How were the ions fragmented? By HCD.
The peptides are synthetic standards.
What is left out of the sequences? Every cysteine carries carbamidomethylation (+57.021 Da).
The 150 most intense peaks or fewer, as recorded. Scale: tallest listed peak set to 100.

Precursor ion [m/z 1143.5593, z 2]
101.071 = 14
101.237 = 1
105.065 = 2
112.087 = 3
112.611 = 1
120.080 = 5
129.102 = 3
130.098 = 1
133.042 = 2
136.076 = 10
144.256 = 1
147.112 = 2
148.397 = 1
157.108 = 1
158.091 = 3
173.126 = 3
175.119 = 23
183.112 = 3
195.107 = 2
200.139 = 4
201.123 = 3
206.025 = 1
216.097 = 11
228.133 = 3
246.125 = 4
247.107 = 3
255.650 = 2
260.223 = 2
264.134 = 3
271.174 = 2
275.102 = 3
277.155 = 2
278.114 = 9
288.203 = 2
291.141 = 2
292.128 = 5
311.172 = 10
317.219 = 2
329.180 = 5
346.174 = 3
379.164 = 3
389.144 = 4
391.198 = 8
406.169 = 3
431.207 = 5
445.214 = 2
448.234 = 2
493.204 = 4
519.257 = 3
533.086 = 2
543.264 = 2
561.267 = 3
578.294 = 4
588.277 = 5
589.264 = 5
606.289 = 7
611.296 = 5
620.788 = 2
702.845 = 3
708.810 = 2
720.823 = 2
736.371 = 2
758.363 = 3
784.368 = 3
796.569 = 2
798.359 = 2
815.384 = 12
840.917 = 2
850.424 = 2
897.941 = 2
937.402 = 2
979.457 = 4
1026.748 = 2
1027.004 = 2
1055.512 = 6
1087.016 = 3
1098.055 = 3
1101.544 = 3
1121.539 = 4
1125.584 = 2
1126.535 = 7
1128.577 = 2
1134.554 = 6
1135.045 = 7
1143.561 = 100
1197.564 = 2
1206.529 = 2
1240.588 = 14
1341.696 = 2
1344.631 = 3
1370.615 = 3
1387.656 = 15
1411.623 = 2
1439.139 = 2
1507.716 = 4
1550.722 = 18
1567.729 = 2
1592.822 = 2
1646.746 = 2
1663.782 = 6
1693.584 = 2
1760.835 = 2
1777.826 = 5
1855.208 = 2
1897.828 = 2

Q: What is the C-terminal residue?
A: R (arginine).

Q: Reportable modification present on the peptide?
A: Negative.

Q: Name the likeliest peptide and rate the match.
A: ISQYNLYFNATRGFYCLR
P(correct): 99%
Alternatives: none in contention

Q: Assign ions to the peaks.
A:
101.071 imm(Q)
112.087 imm(R-NH3)
120.080 imm(F)
133.042 imm(C(cam))
136.076 imm(Y)
157.108 y_1-H2O
158.091 y_1-NH3
173.126 a_2
175.119 y_1
183.112 b_2-H2O
200.139 internal NL-CO
201.123 b_2
216.097 internal SQ
228.133 internal NL
264.134 internal QY-CO
271.174 y_2-NH3
277.155 internal LY
278.114 internal YN
288.203 y_2
292.128 internal QY
311.172 b_3-H2O
329.180 b_3
391.198 internal YNL
406.169 internal QYN
431.207 y_3-NH3
448.234 y_3
493.204 internal SQYN
519.257 internal QYNL
578.294 a_5
588.277 b_5-H2O
589.264 b_5-NH3
606.289 b_5
611.296 y_4
702.845 y_11^2
736.371 b_12^2
758.363 y_5
784.368 y_12^2
798.359 y_6-NH3
815.384 y_6
840.917 y_13^2
897.941 y_14^2
1055.512 y_8-NH3
1087.016 y_17^2
1134.554 prec-H2O^2
1143.561 prec^2
1197.564 b_10-NH3
1240.588 y_10-NH3
1387.656 y_11-NH3
1550.722 y_12-NH3
1567.729 y_12
1777.826 y_14-NH3

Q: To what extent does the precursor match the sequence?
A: A theoretical m/z of 1143.5599 puts the error at -0.5 ppm.

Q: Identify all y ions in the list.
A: y1, y2, y3, y4, y5, y6, y11, y12, y13, y14 and y17.

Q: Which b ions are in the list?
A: b2, b3, b5 and b12.

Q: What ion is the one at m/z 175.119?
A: For m/z 175.119, the assignment is y_1: the last residue (R), charge 1+.